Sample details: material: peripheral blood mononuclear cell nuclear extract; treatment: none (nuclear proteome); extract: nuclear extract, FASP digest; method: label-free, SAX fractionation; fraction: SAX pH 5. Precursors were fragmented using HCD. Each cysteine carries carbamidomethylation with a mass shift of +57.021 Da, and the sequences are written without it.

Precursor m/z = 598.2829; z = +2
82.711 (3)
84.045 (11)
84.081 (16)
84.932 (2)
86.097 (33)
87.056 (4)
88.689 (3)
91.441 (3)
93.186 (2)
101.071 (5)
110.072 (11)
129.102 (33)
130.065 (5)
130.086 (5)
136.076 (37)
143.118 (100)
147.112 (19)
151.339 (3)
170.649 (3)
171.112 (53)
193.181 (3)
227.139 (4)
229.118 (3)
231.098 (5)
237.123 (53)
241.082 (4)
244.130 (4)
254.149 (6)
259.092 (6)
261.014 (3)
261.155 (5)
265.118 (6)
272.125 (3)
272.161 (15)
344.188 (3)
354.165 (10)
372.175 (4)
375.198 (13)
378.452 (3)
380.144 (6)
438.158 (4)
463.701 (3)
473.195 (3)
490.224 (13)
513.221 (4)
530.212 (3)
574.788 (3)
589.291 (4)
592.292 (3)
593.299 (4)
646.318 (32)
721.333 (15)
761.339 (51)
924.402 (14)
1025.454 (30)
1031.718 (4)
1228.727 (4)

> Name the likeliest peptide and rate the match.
{"AVTYN(deam)GVDNNK": 0.99}

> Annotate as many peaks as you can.
ion	m/z
immonium K-NH3	84.081
immonium N	87.056
y1-H2O	129.102
y1-NH3	130.086
immonium Y	136.076
a2	143.118
y1	147.112
b2	171.112
int TY-CO	237.123
y2-NH3	244.130
b3-H2O	254.149
y2	261.155
int TY	265.118
int N(deam)GV	272.125
b3	272.161
y3	375.198
int TYN(deam)	380.144
y4-NH3	473.195
y4	490.224
y5	589.291
y6	646.318
y7	761.339
y8	924.402
y9	1025.454

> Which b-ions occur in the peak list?
b2 and b3.